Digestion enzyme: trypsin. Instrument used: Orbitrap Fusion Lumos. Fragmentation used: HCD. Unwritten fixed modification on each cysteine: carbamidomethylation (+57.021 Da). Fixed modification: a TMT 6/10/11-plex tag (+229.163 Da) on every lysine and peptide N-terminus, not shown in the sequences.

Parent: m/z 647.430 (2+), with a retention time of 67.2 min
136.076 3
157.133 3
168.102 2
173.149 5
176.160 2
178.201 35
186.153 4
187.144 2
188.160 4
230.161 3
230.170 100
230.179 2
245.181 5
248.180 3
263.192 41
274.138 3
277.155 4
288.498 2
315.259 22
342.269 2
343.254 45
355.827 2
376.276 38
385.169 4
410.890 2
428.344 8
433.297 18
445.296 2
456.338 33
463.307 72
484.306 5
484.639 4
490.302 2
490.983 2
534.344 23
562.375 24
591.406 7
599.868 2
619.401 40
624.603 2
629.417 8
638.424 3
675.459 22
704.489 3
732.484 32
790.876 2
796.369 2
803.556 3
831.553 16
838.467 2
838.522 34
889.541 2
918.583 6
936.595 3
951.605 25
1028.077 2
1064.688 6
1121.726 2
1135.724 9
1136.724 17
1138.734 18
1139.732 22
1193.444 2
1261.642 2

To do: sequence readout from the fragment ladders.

Neutral precursor mass: 1292.845 Da, from m/z 647.430 at charge 2+.

The y ions, taken from the C-terminus, build up from water plus a proton (19.018):
y1 376.276: +357.258 = K(+229.16)
y2 463.307: +87.031 = S
y3 562.375: +99.068 = V
y4 675.459: +113.084 = L/I
y5 838.522: +163.063 = Y
y6 951.605: +113.083 = L/I
Last y -> MH+ (whole peptide): 342.25 = L/I with the terminal +229.16

The b ladder begins at 1.007 (a proton) and is read from the N-terminus:
b1 343.254: +342.247 = L/I with the terminal +229.16
b2 456.338: +113.084 = L/I
b3 619.401: +163.063 = Y
b4 732.484: +113.083 = L/I
b5 831.553: +99.069 = V
b6 918.583: +87.030 = S
From the last b ion to the whole peptide (MH+, less water): 357.26 = K(+229.16)

Match = LIYLVSK, mass (calc.) = 1292.847 Da. The masses do not tell L from I, so that choice is not read from the ladders.

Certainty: very strong
Explained peaks:
| m/z | ion |
|---|---|
| 136.076 | immonium Y |
| 230.170 | whole tag |
| 277.155 | internal IY |
| 315.259 | a1 |
| 343.254 | b1 |
| 376.276 | y1 |
| 428.344 | a2 |
| 445.296 | y2-H2O |
| 456.338 | b2 |
| 463.307 | y2 |
| 562.375 | y3 |
| 591.406 | a3 |
| 619.401 | b3 |
| 638.424 | p-H2O^2+ |
| 675.459 | y4 |
| 704.489 | a4 |
| 732.484 | b4 |
| 803.556 | a5 |
| 831.553 | b5 |
| 838.522 | y5 |
| 918.583 | b6 |
| 951.605 | y6 |